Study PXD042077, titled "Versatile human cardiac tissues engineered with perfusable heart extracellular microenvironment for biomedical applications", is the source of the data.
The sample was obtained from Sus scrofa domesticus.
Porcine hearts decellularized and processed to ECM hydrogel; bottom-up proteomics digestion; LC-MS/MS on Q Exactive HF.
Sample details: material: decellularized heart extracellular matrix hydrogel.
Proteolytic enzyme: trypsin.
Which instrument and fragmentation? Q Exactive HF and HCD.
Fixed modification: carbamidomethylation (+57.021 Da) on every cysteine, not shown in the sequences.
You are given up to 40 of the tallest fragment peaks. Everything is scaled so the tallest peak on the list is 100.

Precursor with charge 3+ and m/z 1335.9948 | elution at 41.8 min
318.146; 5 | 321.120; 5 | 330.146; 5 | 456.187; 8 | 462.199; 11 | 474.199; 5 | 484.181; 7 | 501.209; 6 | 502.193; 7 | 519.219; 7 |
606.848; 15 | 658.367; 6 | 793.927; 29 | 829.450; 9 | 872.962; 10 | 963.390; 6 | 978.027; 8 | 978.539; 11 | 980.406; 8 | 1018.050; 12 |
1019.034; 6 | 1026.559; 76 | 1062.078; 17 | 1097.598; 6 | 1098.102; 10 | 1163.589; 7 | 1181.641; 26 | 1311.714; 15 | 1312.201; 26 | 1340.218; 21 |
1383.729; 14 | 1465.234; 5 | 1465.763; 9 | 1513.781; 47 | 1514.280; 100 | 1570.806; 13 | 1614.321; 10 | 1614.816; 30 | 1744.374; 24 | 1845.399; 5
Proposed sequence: GPYSNPYSNPYSGPYPAAAPPLSAPNYPTISRPLICR (99%)
Mods: only the fixed ones; Formula: C183H269N47O53S; Precursor mass error: +2.6 ppm; Explained intensity: 85%; Bonds covered: 18 of 36; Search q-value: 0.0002; Observed mass: 4004.963 Da
Peak annotations: 1514.280: y28^2 isotope; 1026.559: y18^2; 1513.781: y28^2; 1614.816: y30^2 isotope; 793.927: y13^2; 1181.641: y22^2; 1744.374: y32^2; 1340.218: y25^2; 1062.078: y19^2; 606.848: y10^2; 1311.714: y24^2; 1383.729: y26^2; 1570.806: y29^2; 1018.050: y18-NH3^2; 462.199: int PYSN; 1098.102: y20^2 isotope; 872.962: y15^2; 1614.321: y30^2; 829.450: y14^2; 980.406: b9; 978.027: y17^2; 502.193: b5-NH3; 519.219: b5; 963.390: b9-NH3; 501.209: b5-H2O; 1097.598: y20^2; 658.367: y5; 318.146: b3